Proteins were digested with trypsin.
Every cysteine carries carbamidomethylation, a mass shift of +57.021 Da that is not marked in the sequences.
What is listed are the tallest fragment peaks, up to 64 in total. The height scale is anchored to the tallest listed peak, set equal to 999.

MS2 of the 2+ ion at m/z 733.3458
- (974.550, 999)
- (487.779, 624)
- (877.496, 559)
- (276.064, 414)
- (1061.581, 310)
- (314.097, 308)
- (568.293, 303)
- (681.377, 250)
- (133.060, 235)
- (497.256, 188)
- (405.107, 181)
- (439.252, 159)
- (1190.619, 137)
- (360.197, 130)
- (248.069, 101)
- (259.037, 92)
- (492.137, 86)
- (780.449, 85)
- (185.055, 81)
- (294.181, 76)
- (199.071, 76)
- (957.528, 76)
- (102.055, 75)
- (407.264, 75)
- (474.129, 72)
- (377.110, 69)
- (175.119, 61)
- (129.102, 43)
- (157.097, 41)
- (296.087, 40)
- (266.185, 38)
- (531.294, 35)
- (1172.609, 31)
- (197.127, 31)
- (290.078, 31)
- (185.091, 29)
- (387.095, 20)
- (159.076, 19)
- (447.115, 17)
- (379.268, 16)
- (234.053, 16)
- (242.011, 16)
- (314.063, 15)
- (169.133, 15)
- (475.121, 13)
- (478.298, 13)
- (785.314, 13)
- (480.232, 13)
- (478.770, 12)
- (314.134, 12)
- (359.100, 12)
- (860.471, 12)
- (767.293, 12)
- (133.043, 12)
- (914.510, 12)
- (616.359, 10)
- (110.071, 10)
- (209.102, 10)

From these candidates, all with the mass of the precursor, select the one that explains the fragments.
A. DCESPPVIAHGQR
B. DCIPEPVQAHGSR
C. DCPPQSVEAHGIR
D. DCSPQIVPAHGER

Answer: A
Ion matches (b and y): 17 for A, 3 for B, 3 for C and 3 for D.

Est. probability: 99%
Identified fragments: y1+ at 175.119 | y3+ at 360.197 | y4+ at 497.256 | y5+ at 568.293 | y6+ at 681.377 | y7+ at 780.449 | y8+ at 877.496 | y8++ at 439.252 | y9+ at 974.550 | y9++ at 487.779 | y10+ at 1061.581 | y10++ at 531.294 | y11+ at 1190.619 | b2+ at 276.064 | b3+ at 405.107 | b4+ at 492.137 | b7+ at 785.314 | y4-NH3+ at 480.232 | y8-NH3+ at 860.471 | y9-NH3+ at 957.528 | y11-H2O+ at 1172.609 | b3-H2O+ at 387.095 | b4-H2O+ at 474.129 | b7-H2O+ at 767.293 | a2+ at 248.069 | a3+ at 377.110 | SP-CO internal at 157.097 | PV-CO internal at 169.133 | SP internal at 185.091 | PV internal at 197.127 | AH internal at 209.102 | CE internal at 290.078 | PPV internal at 294.181 | ESP internal at 314.134 | PPVI internal at 407.264 | PPVIA internal at 478.298 | imm E at 102.055 | imm H at 110.071 | imm C(cam) at 133.043